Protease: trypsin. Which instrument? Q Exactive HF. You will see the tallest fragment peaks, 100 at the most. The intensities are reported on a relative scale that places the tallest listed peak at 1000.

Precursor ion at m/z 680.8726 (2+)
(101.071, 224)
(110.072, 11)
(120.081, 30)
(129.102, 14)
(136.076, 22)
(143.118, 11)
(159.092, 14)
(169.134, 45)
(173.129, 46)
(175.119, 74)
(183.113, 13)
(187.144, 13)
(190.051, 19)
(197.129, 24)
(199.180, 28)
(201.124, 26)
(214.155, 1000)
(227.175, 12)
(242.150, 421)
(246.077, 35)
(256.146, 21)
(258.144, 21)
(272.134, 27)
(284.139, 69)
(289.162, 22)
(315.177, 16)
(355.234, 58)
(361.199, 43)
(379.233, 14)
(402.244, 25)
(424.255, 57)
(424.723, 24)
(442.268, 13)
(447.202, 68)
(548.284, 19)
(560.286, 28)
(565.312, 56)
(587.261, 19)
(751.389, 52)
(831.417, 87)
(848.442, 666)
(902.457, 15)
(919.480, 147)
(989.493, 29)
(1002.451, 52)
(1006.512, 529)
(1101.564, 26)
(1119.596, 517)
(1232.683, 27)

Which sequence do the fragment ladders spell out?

The neutral mass is 1359.731 Da for the 2+ precursor at m/z 680.8726.

y ladder as read from the C-terminus, with water plus a proton (19.018) as the base:
y1 175.119: +156.101 = R
y2 289.162: +114.043 = N
y3 402.244: +113.082 = L/I
y4 565.312: +163.068 = Y
y5 751.389: +186.077 = W
y6 848.442: +97.053 = P
y7 919.480: +71.038 = A
y8 1006.512: +87.032 = S
y9 1119.596: +113.084 = L/I
y10 1232.683: +113.087 = L/I
From the final y ion to the full peptide (MH+): 128.05 = A with the terminal +57.02

The b-ion series, read from the N-terminus, with a start of 1.007 (one proton):
b2 242.150: +241.143 = perhaps L/I + Q (order unknown)
b3 355.234: +113.084 = L/I
b4 442.268: +87.034 = S

Match: [+57.0215]-ALLSAPWYLNR, calculated mass 1359.730 Da. These steps cannot tell L from I.

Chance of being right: 0.85
Identified fragments:
101.071,a1
136.076,Y immonium
159.092,W immonium
173.129,int. LS-CO
175.119,y1
183.113,int. LS-H2O
199.180,int. LL-CO
201.124,int. LS
214.155,a2
227.175,int. LL
242.150,b2
256.146,int. PW-CO
272.134,y2-NH3
284.139,int. PW
289.162,y2
355.234,b3
402.244,y3
424.255,b4-H2O
424.723,y6 2+
442.268,b4
447.202,int. PWY
548.284,y4-NH3
560.286,int. PWYL
565.312,y4
751.389,y5
831.417,y6-NH3
848.442,y6
902.457,y7-NH3
919.480,y7
989.493,y8-NH3
1006.512,y8
1119.596,y9
1232.683,y10